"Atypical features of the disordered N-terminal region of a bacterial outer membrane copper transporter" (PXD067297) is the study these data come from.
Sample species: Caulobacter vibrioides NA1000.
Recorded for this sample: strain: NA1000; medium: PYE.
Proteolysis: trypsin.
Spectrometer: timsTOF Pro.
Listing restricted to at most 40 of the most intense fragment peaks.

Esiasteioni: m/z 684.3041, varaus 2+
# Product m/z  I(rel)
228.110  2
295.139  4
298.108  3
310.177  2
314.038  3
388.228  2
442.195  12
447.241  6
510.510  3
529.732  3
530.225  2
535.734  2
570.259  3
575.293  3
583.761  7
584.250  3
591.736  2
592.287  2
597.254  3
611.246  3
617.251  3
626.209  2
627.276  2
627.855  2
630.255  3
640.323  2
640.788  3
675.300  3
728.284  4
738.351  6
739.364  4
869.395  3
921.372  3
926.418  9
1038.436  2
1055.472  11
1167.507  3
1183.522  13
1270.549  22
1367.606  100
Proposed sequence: PSQEGMYQHYK
Probability correct: 0.99
Not ruled out: n/a
Molecular formula: C60H86N16O19S; Calculated mass: 1366.5976 Da; Cleavages seen: 10 of 10; Protein: 4-hydroxy-tetrahydrodipicolinate synthase (dapA, Q9A900); Position in protein: 113-123; Protein's organism: Caulobacter vibrioides; Order not shown by the fragments: none
Fragment assignments:
310.177,y2
447.241,y3
575.293,y4
738.351,y5
869.395,y6
926.418,y7
1055.472,y8
1183.522,y9
1270.549,y10
442.195,b4
630.255,b6
921.372,b8
611.246,b10++
1038.436,y8-NH3
627.276,y10-NH3++
295.139,b3-H2O
675.300,parent-H2O++
1367.606,parent